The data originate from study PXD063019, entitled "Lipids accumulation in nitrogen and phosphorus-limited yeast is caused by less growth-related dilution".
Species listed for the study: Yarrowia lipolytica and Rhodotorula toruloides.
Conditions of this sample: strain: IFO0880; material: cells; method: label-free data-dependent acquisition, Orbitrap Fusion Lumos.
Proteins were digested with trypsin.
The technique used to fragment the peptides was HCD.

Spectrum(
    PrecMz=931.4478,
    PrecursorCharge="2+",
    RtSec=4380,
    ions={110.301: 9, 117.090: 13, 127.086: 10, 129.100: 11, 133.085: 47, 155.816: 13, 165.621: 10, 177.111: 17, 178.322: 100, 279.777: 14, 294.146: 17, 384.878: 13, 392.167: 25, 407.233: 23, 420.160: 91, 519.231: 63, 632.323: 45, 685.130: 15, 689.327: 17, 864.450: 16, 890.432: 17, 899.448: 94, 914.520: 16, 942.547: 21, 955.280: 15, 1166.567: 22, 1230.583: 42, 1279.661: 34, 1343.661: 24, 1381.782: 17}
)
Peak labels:
899.448	parent-CH4SO++
420.160	b5+
519.231	b6+
632.323	b7+
1230.583	y10+
1279.661	y11-CH4SO+
392.167	a5+
1343.661	y11+
407.233	y3+
689.327	b8+
294.146	y2+
129.100	y1-H2O+
Plausible peptides:
#1 AN(-17.03)GGHVLGFNEFTQLM(+15.99)K, unlikely, 35%
Measured neutral mass: 1860.881 Da